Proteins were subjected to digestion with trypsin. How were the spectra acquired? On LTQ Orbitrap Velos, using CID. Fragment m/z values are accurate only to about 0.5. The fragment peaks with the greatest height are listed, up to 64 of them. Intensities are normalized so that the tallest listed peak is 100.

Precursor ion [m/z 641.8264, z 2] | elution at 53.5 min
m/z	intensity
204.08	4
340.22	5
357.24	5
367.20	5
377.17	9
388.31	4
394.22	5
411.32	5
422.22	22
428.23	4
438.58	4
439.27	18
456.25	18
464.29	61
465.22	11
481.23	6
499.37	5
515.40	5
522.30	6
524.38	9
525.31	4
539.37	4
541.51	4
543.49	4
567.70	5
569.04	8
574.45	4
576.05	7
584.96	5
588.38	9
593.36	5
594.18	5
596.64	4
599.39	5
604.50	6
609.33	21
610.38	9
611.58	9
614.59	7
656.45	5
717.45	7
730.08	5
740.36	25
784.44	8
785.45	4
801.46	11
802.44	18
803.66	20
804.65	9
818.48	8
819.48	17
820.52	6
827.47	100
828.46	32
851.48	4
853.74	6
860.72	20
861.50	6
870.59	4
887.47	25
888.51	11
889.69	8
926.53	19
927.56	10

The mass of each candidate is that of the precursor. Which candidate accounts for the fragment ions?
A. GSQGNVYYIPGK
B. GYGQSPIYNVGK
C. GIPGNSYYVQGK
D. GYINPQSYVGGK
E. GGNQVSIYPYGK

It's E: GGNQVSIYPYGK.

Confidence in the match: 0.99
Fragment annotation: {"y_2+": 204.08, "b_4-NH3+": 340.22, "b_4+": 357.24, "y_3+": 367.20, "a_5+": 428.23, "b_5-NH3+": 439.27, "b_5+": 456.25, "y_4+": 464.29, "y_4+ isotope": 465.22, "y_5-H2O+": 609.33, "y_5-H2O+ isotope": 610.38, "b_7+": 656.45, "y_6+": 740.36, "b_8-H2O+": 801.46, "b_8-NH3+": 802.44, "b_8+": 819.48, "b_8+ isotope": 820.52, "y_7+": 827.47, "y_7+ isotope": 828.46, "y_8+": 926.53, "y_8+ isotope": 927.56}